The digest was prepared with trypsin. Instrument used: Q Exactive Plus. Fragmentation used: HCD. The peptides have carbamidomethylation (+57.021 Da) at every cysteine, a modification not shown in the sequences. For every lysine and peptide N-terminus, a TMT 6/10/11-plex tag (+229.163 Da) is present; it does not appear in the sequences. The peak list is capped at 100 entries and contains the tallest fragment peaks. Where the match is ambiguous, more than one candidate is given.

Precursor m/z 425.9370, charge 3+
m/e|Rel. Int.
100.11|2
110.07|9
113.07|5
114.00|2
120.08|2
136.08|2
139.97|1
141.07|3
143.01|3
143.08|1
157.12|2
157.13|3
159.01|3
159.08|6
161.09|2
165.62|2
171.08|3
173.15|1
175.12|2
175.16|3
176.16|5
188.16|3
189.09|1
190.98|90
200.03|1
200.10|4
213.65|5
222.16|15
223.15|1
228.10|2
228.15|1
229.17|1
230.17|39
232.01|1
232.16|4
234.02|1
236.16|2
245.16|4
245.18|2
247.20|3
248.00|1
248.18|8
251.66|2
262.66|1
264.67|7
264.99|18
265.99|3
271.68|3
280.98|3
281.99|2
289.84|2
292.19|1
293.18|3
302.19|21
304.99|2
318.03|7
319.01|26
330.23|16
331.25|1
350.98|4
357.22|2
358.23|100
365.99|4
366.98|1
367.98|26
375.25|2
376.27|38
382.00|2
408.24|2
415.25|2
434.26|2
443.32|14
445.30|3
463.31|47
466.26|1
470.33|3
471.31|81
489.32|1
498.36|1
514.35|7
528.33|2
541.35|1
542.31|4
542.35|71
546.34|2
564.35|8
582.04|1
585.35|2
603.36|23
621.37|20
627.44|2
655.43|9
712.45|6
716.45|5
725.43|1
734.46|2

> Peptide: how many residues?
Number of residues: 8.

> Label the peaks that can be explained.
[(376.27, "y1 +K"), (463.31, "y2 +S"), (232.16, "y2^2+"), (564.35, "y3 +T"), (621.37, "y4 +G"), (734.46, "y5 +L"), (358.23, "b1 +Q"), (471.31, "b2 +I"), (542.35, "b3 +A"), (655.43, "b4 +L"), (712.45, "b5 +G"), (445.30, "y2-H2O"), (223.15, "y2-H2O^2+"), (546.34, "y3-H2O"), (603.36, "y4-H2O"), (302.19, "y4-H2O^2+"), (716.45, "y5-H2O"), (330.23, "a1"), (443.32, "a2"), (514.35, "a3"), (627.44, "a4"), (141.07, "int. GT-H2O"), (159.08, "int. GT"), (161.09, "int. TS-CO"), (171.08, "int. TS-H2O"), (189.09, "int. TS"), (230.17, "cleaved tag")]

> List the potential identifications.
1. QIALGTSK | almost certain, 99%

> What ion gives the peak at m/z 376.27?
mz=376.27; ion=y1; description=the last residue (K), charge 1+

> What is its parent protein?
DNA topoisomerase 1 (Top1, Q04750), residues 715 to 722 (shared; other genes: 1).

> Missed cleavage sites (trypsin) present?
Missed sites: 0.

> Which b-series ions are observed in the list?
b1, b2, b3, b4 and b5.